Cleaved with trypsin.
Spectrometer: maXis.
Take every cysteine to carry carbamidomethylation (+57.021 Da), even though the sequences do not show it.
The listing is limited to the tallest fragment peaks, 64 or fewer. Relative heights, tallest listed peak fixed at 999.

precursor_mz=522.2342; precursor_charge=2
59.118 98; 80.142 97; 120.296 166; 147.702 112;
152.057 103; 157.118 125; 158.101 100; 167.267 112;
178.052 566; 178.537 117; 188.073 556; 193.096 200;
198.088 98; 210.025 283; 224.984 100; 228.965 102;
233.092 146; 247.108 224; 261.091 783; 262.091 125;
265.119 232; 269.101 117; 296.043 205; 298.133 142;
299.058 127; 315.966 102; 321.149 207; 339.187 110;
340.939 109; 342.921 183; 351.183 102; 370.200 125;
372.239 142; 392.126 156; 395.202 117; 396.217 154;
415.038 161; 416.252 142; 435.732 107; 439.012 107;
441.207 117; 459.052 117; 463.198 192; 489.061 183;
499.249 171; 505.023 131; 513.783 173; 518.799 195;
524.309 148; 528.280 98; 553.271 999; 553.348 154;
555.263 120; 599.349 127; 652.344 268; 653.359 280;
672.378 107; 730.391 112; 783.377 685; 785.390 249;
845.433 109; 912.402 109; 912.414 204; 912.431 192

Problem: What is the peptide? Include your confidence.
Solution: MEMVGTGYR [99%]

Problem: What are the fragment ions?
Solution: y3 +GYR (395.20), y5 +GT (553.27), y6 +V (652.34), y7 +M (783.38), y8 +E (912.43), b2 +ME (261.09), b3 +M (392.13), y2-NH3 (321.15), a2 (233.09)

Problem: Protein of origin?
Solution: Large ribosomal subunit protein uL6 alpha-beta domain-containing protein (CHLRE_09g415950v5, A8J503), residues 112 to 120.

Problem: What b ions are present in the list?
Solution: b2 and b3.